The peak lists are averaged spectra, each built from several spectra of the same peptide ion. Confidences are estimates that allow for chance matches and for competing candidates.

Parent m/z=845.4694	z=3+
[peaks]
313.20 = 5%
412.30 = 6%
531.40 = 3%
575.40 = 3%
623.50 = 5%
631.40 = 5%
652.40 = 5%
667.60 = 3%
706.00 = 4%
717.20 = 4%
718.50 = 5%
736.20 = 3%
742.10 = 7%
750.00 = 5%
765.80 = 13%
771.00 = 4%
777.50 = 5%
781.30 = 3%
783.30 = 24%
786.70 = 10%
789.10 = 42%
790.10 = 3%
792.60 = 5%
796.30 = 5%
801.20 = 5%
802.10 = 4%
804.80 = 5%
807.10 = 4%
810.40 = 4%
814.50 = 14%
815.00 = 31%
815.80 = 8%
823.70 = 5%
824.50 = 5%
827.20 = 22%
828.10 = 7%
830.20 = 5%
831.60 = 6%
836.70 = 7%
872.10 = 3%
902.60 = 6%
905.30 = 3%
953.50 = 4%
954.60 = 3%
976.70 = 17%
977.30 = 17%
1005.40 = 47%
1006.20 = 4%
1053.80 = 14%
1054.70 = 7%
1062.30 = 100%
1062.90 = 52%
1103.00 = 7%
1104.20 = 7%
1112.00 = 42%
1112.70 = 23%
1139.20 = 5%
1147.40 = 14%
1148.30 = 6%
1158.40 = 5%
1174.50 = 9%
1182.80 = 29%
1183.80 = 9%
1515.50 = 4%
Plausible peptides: {"AVAAVNGPIAQALIGKDAKDQAGIDK": "strong"}
Modifications: none
Formula: C110H188N32O36
Monoisotopic mass: 2533.3864 Da
Matched intensity: 46%
Bonds covered: 8 of 25
Protein: Enolase (eno, P0A6P9)
Residues: 67-92
Peak assignments: b4 (313.20), b5 (412.30), y12^2 (623.50), y6 (631.40), b17-H2O^2 (786.70), y24^3 (789.10), y16-H2O^2 (827.20), y19^2 (976.70), y20^2 (1005.40), y21^2 (1062.30), y22^2 (1112.00), y23^2 (1147.40), y24^2 (1182.80)

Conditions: The sample was obtained from Escherichia coli. The spectra were recorded with CID fragmentation. The fragment scans are low resolution (about ±0.5 m/z).